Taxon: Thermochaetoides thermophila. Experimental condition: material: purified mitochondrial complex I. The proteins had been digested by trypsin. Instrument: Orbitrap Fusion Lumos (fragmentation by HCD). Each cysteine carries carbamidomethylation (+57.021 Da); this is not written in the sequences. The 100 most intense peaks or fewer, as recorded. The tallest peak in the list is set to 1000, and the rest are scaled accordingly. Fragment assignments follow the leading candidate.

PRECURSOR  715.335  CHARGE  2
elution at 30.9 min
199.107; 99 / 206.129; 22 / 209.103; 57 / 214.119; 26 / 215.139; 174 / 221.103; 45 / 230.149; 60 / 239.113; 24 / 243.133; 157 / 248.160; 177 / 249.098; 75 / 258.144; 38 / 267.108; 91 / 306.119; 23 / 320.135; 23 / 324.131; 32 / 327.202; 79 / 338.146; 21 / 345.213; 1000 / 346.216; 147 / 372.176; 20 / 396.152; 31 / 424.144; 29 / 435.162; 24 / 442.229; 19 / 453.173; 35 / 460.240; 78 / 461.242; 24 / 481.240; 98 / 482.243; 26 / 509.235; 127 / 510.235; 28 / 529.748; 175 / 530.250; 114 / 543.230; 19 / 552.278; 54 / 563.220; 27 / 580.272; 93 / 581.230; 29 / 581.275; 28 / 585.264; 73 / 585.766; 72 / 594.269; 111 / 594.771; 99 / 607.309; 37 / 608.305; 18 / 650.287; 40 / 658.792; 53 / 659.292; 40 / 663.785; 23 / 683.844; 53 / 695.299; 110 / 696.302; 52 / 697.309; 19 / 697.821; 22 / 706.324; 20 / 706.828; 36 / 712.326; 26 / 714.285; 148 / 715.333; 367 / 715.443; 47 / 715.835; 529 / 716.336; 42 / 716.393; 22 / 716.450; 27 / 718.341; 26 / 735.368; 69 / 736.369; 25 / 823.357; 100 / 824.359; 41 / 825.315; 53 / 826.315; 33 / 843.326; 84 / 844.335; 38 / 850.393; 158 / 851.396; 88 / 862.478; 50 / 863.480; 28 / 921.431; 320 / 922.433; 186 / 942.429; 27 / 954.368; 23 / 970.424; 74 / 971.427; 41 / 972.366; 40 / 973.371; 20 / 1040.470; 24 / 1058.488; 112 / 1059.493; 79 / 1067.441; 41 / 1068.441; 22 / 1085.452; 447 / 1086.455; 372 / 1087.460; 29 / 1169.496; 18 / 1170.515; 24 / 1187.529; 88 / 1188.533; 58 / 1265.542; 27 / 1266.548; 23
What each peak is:
- internal-PT, 199.107
- internal-HA, 209.103
- a2+, 215.139
- y2-H2O+, 230.149
- internal-EH-CO, 239.113
- b2+, 243.133
- y2+, 248.160
- internal-EH-H2O, 249.098
- internal-EH, 267.108
- internal-EHA-H2O, 320.135
- internal-HAD, 324.131
- y3-H2O+, 327.202
- internal-EHA, 338.146
- y3+, 345.213
- y3+ iso1, 346.216
- b3+, 372.176
- internal-EEH, 396.152
- y4-H2O+, 442.229
- internal-EHAD, 453.173
- y4+, 460.240
- y4+ iso1, 461.242
- a4+, 481.240
- a4+ iso1, 482.243
- b4+, 509.235
- b4+ iso1, 510.235
- y9++, 529.748
- y9++ iso1, 530.250
- b9++, 543.230
- a5+, 552.278
- b5+, 580.272
- b5+ iso1, 581.275
- y10-H2O++, 585.264
- y10-H2O++ iso1, 585.766
- y10++, 594.269
- y10++ iso1, 594.771
- y5+, 607.309
- y11++, 658.792
- y11++ iso1, 659.292
- b6+, 695.299
- b6+ iso1, 696.302
- b6+ iso2, 697.309
- p-H2O++, 706.324
- p++, 715.333
- p++ iso1, 715.835
- p++ iso2, 716.336
- y6-NH3+, 718.341
- y6+, 735.368
- y6+ iso1, 736.369
- b7+, 823.357
- b7+ iso1, 824.359
- y7+, 850.393
- y7+ iso1, 851.396
- y8+, 921.431
- y8+ iso1, 922.433
- a8+, 942.429
- b8+, 970.424
- b8+ iso1, 971.427
- y9-H2O+, 1040.470
- y9+, 1058.488
- y9+ iso1, 1059.493
- b9-H2O+, 1067.441
- b9-H2O+ iso1, 1068.441
- b9+, 1085.452
- b9+ iso1, 1086.455
- b9+ iso2, 1087.460
- y10-NH3+, 1170.515
- y10+, 1187.529
- y10+ iso1, 1188.533
- b11-H2O+, 1265.542
- b11-H2O+ iso1, 1266.548
Best hit: LEEHADQFDPTK [99%]
Modifications: none
Calculated monoisotopic mass: 1428.6521 Da
From protein: NADH-ubiquinone oxidoreductase-like protein (CTHT_0029890, G0S8H4)
Taxon: Chaetomium thermophilum
Order not fixed by the main ion series: T11-K12